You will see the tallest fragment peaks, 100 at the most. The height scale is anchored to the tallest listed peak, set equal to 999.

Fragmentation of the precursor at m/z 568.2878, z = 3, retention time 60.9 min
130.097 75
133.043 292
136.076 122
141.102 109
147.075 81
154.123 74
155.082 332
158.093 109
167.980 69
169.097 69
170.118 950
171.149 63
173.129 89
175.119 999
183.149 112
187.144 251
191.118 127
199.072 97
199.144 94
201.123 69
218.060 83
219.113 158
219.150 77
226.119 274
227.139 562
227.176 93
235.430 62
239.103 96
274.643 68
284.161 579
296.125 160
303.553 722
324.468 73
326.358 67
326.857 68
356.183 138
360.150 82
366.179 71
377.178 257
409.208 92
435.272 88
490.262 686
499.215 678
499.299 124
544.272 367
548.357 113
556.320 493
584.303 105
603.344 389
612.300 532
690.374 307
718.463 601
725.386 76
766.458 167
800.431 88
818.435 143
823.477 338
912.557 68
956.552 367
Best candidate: [Carbamidomethyl]-SPQELLC[Carbamidomethyl]GASLISDR
Match confidence: 0.70
Lower-ranked matches: another sequence or form (0.30)
Observed mass: 1701.842 Da
Peak identities: 175.12 -> y1 | 490.26 -> y4 | 499.22 -> b4 | 612.30 -> b5 | 603.34 -> y5 | 690.37 -> y6 | 133.04 -> imm C(cam) | 377.18 -> y3 | 818.44 -> y8 | 158.09 -> y1-17 | 584.30 -> a5 | 800.43 -> y8-18 | 360.15 -> y3-17 | 725.39 -> b6

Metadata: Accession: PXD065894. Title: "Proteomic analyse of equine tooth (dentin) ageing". The sample was obtained from Equus caballus. Experimental condition: material: dentin. The enzyme used for digestion was trypsin. MS used: Q Exactive HF.